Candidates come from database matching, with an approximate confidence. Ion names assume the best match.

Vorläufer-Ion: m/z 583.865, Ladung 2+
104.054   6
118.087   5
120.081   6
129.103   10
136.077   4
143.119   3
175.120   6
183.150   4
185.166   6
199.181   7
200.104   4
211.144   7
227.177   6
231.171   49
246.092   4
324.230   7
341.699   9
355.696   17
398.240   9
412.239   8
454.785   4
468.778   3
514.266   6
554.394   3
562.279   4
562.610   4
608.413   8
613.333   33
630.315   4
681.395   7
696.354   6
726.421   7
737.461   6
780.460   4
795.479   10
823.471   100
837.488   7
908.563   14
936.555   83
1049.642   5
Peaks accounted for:
118.09  y1 +V
231.17  y2 +L
554.39  y5 +PLI
200.10  b2 +AQ
514.27  b5 +EKG
613.33  b6 +V
355.70  b7++ +P
823.47  b8 +L
412.24  b8++
936.56  b9 +I
468.78  b9++
1049.64  b10 +L
795.48  a8
908.56  a9
183.15  int(PL-CO)
199.18  int(LI-CO)
211.14  int(PL)
227.18  int(LI)
324.23  int(PLI)
Call: AQEKGVPLILV, probability 99%
Elemental formula: C54H95N13O15
Bonds covered: 7 of 10
Source protein: DRTGG domain-containing protein (SAMN02745219_01242, A0A1M6EMC6)
Protein positions: 292-302
Termini: one end was not made by the enzyme

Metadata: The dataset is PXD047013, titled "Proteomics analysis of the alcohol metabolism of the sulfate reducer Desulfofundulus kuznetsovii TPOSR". This sample is of Desulfofundulus sp. TPOSR origin. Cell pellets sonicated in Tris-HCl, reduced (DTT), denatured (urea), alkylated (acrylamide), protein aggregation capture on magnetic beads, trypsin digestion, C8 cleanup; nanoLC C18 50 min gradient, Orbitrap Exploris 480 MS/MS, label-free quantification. Experimental condition: strain: TPOSR (DSM 110707); genome: GCF_011393055.1; material: cells; treatment: lactate (20 mM) as electron donor; time: mid-exponential phase. Enzymatic digestion was performed using trypsin. The instrument was Orbitrap Exploris 480, and the fragmentation method was HCD.